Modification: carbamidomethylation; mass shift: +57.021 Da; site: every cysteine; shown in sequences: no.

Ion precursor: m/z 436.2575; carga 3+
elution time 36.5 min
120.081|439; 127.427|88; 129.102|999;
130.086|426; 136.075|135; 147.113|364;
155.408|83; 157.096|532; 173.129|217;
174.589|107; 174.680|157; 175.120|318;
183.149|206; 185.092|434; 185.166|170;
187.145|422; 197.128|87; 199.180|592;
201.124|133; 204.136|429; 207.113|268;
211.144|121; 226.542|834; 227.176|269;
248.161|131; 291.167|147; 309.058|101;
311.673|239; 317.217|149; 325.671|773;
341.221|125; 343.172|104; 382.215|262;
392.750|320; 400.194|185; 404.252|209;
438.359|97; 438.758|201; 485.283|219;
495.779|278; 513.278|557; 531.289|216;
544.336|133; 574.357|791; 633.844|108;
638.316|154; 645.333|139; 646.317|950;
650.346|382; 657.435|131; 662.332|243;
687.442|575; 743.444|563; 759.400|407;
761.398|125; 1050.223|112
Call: RADGIHILNIGK - moderate; else RADGIHIINIGK - very low
Measured neutral mass: 1305.751 Da
Peak annotations (best match):
y1: 147.113
y2: 204.136
y3: 317.217
y5: 544.336
y6: 657.435
b3: 343.172
b4: 400.194
b5: 513.278
b6: 650.346
b6++: 325.671
b7++: 382.215
b8++: 438.758
b9++: 495.779
y1-H2O: 129.102
y1-NH3: 130.086
a5: 485.283
internal ILN: 341.221
Probable co-eluting peptide: SPIAVLGSK/2 at m/z 436.27, with b2 185.092, y3 291.167, y4 404.252, y6 574.357, y7 687.442

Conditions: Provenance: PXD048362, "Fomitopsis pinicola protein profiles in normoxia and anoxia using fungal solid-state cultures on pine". The sample was sourced from Fomitopsis pinicola. Cleaved with trypsin. The data come from Orbitrap Exploris 480.